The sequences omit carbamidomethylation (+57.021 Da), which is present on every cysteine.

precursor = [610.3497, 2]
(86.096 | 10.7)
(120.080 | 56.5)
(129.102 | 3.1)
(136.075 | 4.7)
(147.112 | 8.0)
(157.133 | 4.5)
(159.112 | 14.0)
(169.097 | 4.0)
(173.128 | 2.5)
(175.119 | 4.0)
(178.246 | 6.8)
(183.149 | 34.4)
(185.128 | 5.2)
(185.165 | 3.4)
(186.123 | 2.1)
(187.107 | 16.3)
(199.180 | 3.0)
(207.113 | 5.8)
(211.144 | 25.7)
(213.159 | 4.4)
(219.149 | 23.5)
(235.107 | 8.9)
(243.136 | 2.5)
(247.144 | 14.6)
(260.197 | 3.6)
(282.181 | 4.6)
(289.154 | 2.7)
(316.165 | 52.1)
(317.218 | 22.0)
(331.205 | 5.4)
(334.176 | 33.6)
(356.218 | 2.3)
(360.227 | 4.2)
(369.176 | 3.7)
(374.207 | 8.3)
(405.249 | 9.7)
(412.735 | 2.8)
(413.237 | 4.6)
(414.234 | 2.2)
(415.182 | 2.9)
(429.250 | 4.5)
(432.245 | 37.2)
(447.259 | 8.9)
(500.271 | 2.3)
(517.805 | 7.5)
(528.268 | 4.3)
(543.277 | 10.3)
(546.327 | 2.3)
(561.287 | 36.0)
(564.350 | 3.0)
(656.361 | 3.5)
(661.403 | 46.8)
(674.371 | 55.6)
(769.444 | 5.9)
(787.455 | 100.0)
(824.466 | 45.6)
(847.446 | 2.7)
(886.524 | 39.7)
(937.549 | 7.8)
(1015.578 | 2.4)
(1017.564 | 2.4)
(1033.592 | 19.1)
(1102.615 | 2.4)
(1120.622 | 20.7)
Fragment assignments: 147.112 is y1 +K; 260.197 is y2 +I; 317.218 is y3 +G; 432.245 is y4 +N(deam); 561.287 is y5 +E; 674.371 is y6 +I; 787.455 is y7 +L; 886.524 is y8 +V; 1033.592 is y9 +F; 1120.622 is y10 +S; 187.107 is b2 +VS; 334.176 is b3 +F; 546.327 is b5 +VL; 129.102 is y1-H2O; 414.234 is y4-H2O; 543.277 is y5-H2O; 656.361 is y6-H2O; 769.444 is y7-H2O; 1015.578 is y9-H2O; 1102.615 is y10-H2O; 169.097 is b2-H2O; 316.165 is b3-H2O; 159.112 is a2; 185.165 is int VL-CO; 207.113 is int SF-CO; 213.159 is int VL; 219.149 is int FV-CO; 235.107 is int SF; 243.136 is int IE; 247.144 is int FV; 356.218 is int LIE; 360.227 is int FVL; 415.182 is int IEN(deam)G; 447.259 is int SFVL; 86.096 is imm L/I; 120.080 is imm F
Leading candidate: VSFVLIEN(deam)GIK (99%)
Mods: deamidation on N8 | Calculated monoisotopic mass: 1218.6860 Da | Error: -0.9 ppm | Bond coverage: 10 of 10 | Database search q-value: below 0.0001 | Residues whose order the peaks leave open: none

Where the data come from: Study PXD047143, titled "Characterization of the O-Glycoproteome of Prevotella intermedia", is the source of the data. Derived from Prevotella intermedia ATCC 25611 = DSM 20706. Conditions of this sample: strain: ATCC 25611. Proteolysis: trypsin. Instrument: Orbitrap Fusion Lumos.